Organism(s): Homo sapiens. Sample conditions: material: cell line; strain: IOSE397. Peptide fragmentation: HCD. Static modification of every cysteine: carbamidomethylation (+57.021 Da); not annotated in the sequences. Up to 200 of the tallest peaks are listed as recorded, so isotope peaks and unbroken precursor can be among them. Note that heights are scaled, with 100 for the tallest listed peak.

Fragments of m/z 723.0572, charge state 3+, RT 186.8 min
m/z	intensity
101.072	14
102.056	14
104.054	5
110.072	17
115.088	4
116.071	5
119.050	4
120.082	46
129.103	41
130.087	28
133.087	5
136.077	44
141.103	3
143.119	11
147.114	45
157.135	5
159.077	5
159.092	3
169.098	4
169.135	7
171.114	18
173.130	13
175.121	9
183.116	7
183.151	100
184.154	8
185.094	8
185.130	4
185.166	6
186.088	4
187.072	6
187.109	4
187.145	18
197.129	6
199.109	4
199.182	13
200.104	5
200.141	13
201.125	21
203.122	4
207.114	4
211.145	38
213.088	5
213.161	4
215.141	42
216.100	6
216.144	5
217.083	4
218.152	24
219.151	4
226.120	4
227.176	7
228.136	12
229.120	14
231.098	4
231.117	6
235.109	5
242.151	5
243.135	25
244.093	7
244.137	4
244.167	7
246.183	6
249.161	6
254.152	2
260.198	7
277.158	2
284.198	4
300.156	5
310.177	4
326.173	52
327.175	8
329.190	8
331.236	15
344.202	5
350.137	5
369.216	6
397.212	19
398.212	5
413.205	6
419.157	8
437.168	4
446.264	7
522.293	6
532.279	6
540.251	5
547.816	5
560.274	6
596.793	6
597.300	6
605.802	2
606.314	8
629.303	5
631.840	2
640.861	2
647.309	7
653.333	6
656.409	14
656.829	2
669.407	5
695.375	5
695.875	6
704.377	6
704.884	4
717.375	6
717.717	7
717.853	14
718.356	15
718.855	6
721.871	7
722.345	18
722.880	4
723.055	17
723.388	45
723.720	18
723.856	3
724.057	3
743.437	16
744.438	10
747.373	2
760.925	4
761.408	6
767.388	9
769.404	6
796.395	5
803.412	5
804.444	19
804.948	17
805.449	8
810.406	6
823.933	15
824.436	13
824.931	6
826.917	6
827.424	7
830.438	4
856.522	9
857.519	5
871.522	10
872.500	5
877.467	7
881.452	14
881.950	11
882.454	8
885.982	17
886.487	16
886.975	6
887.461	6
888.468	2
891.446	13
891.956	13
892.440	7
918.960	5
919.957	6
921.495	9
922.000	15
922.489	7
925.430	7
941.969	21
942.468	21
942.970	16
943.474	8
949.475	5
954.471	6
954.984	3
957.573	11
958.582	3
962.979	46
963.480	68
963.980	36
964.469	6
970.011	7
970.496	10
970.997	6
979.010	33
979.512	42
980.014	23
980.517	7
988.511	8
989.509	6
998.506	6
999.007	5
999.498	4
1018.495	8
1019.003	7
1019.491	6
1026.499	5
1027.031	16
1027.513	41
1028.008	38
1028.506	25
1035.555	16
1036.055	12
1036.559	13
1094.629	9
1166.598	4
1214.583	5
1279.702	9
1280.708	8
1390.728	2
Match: PLDAYSIQGQHTISPLDLAK (0.99)
PTMs: none; Calculated mass: 2166.1321 Da; Precursor error: +8.2 ppm; Explained intensity: 50%; Protein match: Poly(rC)-binding protein 1 (PCBP1, Q15365); Neutral mass: 2166.150 Da; Order not fixed by the main ion series: I7-Q8, G9-Q10, P15-L16
Fragment matches: y1 +K 147.11 | y2 +A 218.15 | y3 +L 331.24 | y4 +D 446.26 | y6 +PL 656.41 | y7 +S 743.44 | y8 +I 856.52 | y9 +T 957.57 | y10 +H 1094.63 | y10^2+ 547.82 | y12 +GQ 1279.70 | y14^2+ +IQ 760.93 | y15^2+ +S 804.44 | y16^2+ +Y 885.98 | y17^2+ +A 921.50 | y18^2+ +D 979.01 | y19^2+ +L 1035.56 | b2 +PL 211.15 | b3 +D 326.17 | b4 +A 397.21 | b5 +Y 560.27 | b6 +S 647.31 | b11^2+ 605.80 | b17^2+ 918.96 | y1-H2O 129.10 | y1-NH3 130.09 | y2-H2O 200.14 | y2-NH3 201.13 | y12-NH3^2+ 631.84 | y13-NH3 1390.73 | y13-H2O^2+ 695.38 | y13-NH3^2+ 695.88 | y16-NH3^2+ 877.47 | y18-H2O^2+ 970.01 | y18-NH3^2+ 970.50 | y19-NH3^2+ 1027.03 | b6-H2O 629.30 | b11-H2O^2+ 596.79 | b14-H2O^2+ 747.37 | b15-NH3^2+ 796.40 | a2 183.15 | a4 369.22 | a5 532.28 | precursor-NH3^3+ 717.38 | precursor^3+ 723.06 | internal LA-CO 157.14 | internal DA-CO 159.08 | internal SP 185.09 | internal LA 185.13 | internal QG 186.09 | internal DA 187.07 | internal TI-CO 187.15 | internal TI-H2O 197.13 | internal AY-CO 207.11 | internal TI 215.14 | internal LD 229.12 | internal AY 235.11 | internal IQ 242.15 | internal LDA 300.16 | internal DAY 350.14 | internal SPLD 413.21 | internal DAYS 437.17 | imm. Q 101.07 | imm. H 110.07 | imm. Y 136.08 | a2 isotope 184.15 | internal TI isotope 216.14 | b3 isotope 327.18 | b4 isotope 398.21 | b11-H2O^2+ isotope 597.30 | y7 isotope 744.44 | y15^2+ isotope 804.95 | y15^2+ 2nd isotope 805.45 | y8 isotope 857.52 | y16^2+ isotope 886.49 | y17^2+ isotope 922.00 | y9 isotope 958.58 | y18-NH3^2+ isotope 971.00 | y18^2+ isotope 979.51 | y18^2+ 2nd isotope 980.01 | y18^2+ 3rd isotope 980.52 | y19^2+ isotope 1036.06 | y19^2+ 2nd isotope 1036.56 | y12 isotope 1280.71